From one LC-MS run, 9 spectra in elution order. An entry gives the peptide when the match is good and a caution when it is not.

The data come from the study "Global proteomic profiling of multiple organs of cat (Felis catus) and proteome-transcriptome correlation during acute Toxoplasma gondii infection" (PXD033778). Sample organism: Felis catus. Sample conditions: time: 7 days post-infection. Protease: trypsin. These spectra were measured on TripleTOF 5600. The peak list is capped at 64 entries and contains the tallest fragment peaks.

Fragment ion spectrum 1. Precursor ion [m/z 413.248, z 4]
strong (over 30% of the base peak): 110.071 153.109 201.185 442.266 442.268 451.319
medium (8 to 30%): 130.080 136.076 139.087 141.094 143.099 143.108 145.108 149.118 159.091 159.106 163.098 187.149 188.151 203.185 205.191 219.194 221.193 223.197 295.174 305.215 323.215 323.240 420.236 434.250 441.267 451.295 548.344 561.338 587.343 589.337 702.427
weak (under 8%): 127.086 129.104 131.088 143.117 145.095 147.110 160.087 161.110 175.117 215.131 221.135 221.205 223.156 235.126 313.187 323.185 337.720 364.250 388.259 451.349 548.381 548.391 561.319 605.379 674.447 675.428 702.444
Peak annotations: 451.319 (y1) | 548.381 (y2) | 442.268 (b1) | 589.337 (b2) | 295.174 (b2²⁺) | 702.427 (b3) | 561.338 (a2) | 110.071 (H immonium) | 305.215 (tag ion)
Suggested sequence: (itraq8)-HFLIETGPK(itraq8)
Chance of being right: 98%
Formula: C63[13C]14H124N18[15N]2O19
Monoisotopic mass: 1648.9762 Da
Explained intensity: 27%
Protein match: Tensin 2 (TNS2, A0ABI8AMF4)
Residues whose order the peaks leave open: I4-G7

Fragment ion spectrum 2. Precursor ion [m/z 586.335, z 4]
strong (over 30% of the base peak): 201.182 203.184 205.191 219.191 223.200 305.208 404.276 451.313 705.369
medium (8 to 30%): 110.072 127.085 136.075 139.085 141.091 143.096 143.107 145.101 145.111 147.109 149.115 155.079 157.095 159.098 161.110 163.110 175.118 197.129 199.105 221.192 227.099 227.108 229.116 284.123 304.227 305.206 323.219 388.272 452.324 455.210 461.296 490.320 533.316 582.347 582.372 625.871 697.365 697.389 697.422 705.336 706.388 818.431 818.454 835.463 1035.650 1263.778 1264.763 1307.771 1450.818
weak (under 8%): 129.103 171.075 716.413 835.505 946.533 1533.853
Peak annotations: 451.313 (y1) | 490.320 (b3²⁺) | 1264.763 (b6) | 697.422 (b7²⁺) | 1450.818 (b8) | 946.533 (b12²⁺) | 305.208 (tag ion)
Suggested sequence: (itraq8)-K(itraq8)ELGLDEGVDNLK(itraq8)
Chance of being right: 50%

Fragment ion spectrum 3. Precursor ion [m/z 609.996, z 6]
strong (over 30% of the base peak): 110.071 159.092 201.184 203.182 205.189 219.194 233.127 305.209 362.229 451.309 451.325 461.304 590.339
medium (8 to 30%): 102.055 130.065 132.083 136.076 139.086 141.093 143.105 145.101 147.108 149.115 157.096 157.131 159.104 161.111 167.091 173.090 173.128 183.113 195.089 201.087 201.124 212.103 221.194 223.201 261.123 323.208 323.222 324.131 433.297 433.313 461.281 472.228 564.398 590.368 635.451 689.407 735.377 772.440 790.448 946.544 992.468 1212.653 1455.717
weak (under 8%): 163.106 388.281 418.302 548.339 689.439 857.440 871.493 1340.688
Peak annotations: 451.325 (y1) | 564.398 (y2) | 635.451 (y3) | 362.229 (b1) | 461.304 (b2) | 590.339 (b3) | 689.407 (b4) | 790.448 (b5) | 946.544 (b7) | 1212.653 (b9) | 1340.688 (b10) | 735.377 (b11²⁺) | 772.440 (b5-H2O) | 433.313 (a2) | 102.055 (E immonium) | 110.071 (H immonium) | 136.076 (Y immonium) | 159.092 (W immonium) | 305.209 (tag ion)
Suggested sequence: (itraq8)-GVEVTVGHEQEEGGK(itraq8)WPYAGTAEAIK(itraq8)
Chance of being right: 90%
Formula: C142[13C]21H256N41[15N]3O50
Monoisotopic mass: 3653.9458 Da
Explained intensity: 41%
Protein match: ES1 protein homolog, mitochondrial (A0ABI7YWJ1)
Residues whose order the peaks leave open: V6-G7, H8-E9, E12-E23

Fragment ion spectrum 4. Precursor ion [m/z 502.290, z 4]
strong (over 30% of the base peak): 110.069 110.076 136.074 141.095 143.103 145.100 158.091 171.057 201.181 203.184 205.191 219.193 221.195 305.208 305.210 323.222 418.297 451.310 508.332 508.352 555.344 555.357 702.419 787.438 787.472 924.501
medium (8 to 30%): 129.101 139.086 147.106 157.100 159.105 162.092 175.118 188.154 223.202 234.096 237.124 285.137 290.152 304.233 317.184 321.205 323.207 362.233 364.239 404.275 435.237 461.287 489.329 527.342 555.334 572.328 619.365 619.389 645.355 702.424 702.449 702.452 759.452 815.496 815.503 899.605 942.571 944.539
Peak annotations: 451.310 (y1) | 508.332 (y2) | 362.233 (b1) | 787.472 (b5) | 110.069 (H immonium) | 136.074 (Y immonium) | 305.210 (tag ion)
Suggested sequence: (itraq8)-GQSPLHILGQYGK(itraq8)
Chance of being right: 90%
Formula: C77[13C]14H148N24[15N]2O24
Monoisotopic mass: 2005.1570 Da
Explained intensity: 20%
Protein match: Ankyrin repeat and FYVE domain containing 1 (ANKFY1, A0ABI7XGR6)
Residues whose order the peaks leave open: Q2-L5, H6-Y11

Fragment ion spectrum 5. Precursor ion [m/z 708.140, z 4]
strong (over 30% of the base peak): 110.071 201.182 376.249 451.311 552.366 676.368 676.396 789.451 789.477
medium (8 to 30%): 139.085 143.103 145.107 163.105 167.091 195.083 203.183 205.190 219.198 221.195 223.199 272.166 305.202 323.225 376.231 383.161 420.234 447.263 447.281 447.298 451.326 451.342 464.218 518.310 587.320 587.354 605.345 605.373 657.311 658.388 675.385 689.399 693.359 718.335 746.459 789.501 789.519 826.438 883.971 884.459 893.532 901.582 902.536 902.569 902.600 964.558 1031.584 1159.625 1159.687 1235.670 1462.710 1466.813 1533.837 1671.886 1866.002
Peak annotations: 451.311 (y1) | 552.366 (y2) | 746.459 (y4) | 893.532 (y5) | 447.263 (y5²⁺) | 964.558 (y6) | 1235.670 (y9) | 1533.837 (y12) | 376.249 (b1) | 447.281 (b2) | 605.345 (b4) | 676.396 (b5) | 789.477 (b6) | 902.569 (b7) | 1031.584 (b8) | 1466.813 (b12) | 883.971 (b15²⁺) | 1866.002 (b16) | 587.354 (b4-H2O) | 658.388 (b5-H2O) | 110.071 (H immonium)
Suggested sequence: (itraq8)-AAASALLEQHGLQGDVAFGHTK(itraq8)
Chance of being right: 99%
Formula: C111[13C]14H201N35[15N]2O37
Monoisotopic mass: 2828.5394 Da
Explained intensity: 45%
Protein match: Myosin IG (MYO1G, A0ABI7XAK1)
Residues whose order the peaks leave open: A3-S4, Q9-H10, G11-L12, G14-D15, G19-H20

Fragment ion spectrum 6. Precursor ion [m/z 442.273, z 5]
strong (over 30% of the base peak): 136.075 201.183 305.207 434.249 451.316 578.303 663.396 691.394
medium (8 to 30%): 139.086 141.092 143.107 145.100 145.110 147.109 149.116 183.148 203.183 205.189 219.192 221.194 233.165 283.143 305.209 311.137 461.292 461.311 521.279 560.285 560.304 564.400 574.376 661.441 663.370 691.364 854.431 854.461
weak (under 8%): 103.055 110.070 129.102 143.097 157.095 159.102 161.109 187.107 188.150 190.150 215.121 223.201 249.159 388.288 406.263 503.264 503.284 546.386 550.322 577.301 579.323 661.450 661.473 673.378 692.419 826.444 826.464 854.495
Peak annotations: 451.316 (y1) | 564.400 (y2) | 661.450 (y3) | 434.249 (b1) | 521.279 (b2) | 578.303 (b3) | 691.394 (b4) | 854.461 (b5) | 546.386 (y2-H2O) | 503.284 (b2-H2O) | 560.304 (b3-H2O) | 673.378 (b4-H2O) | 406.263 (a1) | 550.322 (a3) | 663.396 (a4) | 283.143 (internal YF-CO) | 311.137 (internal YF) | 136.075 (Y immonium) | 305.209 (tag ion)
Suggested sequence: (itraq8)-ESGLYFIK(itraq8)PLK(itraq8)
Chance of being right: 99%
Formula: C84[13C]21H171N22[15N]3O25
Monoisotopic mass: 2206.3494 Da
Explained intensity: 50%
Protein match: Fibrinogen C-terminal domain-containing protein (FGG, A0ABI7YZQ5)
Residues whose order the peaks leave open: F6-K8

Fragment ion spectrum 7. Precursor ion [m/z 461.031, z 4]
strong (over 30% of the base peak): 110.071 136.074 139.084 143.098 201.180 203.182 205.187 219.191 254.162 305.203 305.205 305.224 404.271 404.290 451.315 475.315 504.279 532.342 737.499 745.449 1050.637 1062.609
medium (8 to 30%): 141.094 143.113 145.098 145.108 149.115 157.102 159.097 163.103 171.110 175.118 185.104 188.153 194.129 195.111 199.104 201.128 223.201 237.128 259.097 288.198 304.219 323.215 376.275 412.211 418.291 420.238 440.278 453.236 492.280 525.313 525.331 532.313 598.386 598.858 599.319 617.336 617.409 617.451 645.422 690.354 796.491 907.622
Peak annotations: 451.315 (y1) | 598.386 (y2) | 796.491 (y4) | 525.331 (y6²⁺) | 598.858 (y7²⁺) | 475.315 (b2) | 532.342 (b3) | 645.422 (b4)
Suggested sequence: (itraq8)-VAGLFPRPTFK(itraq8)
Chance of being right: 90%
Formula: C74[13C]14H141N21[15N]2O19
Monoisotopic mass: 1840.1184 Da
Explained intensity: 14%
Protein match: CLPTM1 regulator of GABA type A receptor forward trafficking (CLPTM1, A0ABI7Y3C9)
Residues whose order the peaks leave open: V1-A2, P6-R7, P8-T9

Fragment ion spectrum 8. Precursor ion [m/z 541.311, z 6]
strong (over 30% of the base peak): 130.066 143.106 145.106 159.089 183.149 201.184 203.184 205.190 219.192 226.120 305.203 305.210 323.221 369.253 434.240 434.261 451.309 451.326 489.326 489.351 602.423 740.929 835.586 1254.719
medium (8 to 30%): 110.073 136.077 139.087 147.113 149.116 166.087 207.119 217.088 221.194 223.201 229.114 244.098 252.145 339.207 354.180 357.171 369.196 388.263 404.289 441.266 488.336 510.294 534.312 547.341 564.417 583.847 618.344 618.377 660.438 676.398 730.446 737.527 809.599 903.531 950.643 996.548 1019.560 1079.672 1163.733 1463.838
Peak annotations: 451.326 (y1) | 676.398 (y9²⁺) | 737.527 (b1) | 369.253 (b1²⁺) | 950.643 (b3) | 1079.672 (b4) | 583.847 (b5²⁺) | 740.929 (b8²⁺) | 1463.838 (b8-NH3) | 159.089 (W immonium)
Suggested sequence: (itraq8)-K(itraq8)VNESSLNWPQLENIGNFIK(itraq8)
Chance of being right: 90%
Formula: C126[13C]21H236N37[15N]3O41
Monoisotopic mass: 3241.8227 Da
Explained intensity: 17%
Protein match: Calponin (CNN3, A0ABI7Y7Y3)
Residues whose order the peaks leave open: V2-N3, S6-N8, W9-Q11, L12-I19

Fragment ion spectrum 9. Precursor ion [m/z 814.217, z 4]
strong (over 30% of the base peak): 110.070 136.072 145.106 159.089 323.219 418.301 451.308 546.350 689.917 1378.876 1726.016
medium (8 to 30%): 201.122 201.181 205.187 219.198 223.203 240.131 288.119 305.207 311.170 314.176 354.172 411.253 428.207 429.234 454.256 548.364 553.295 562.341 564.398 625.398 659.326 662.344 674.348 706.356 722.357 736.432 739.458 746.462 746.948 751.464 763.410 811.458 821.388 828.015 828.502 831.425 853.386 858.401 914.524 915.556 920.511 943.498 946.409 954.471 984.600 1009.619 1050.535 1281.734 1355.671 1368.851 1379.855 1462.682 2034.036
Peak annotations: 751.464 (y4) | 914.524 (y5) | 625.398 (b6²⁺) | 1378.876 (b7) | 689.917 (b7²⁺) | 746.462 (b8²⁺) | 828.015 (b9²⁺) | 1726.016 (b10) | 984.600 (b12²⁺) | 562.341 (y2-NH3)
Suggested sequence: (itraq8)-K(itraq8)GTQLLEIYALEIQMYTAQK(itraq8)
Chance of being right: 90%
Formula: C127[13C]21H245N34[15N]3O41S
Monoisotopic mass: 3252.8560 Da
Explained intensity: 19%
Protein match: COP9 signalosome complex subunit 2 (COPS2, A0ABI7YCT4)
Residues whose order the peaks leave open: K1-L6, L11-E12, I13-M15, T17-K20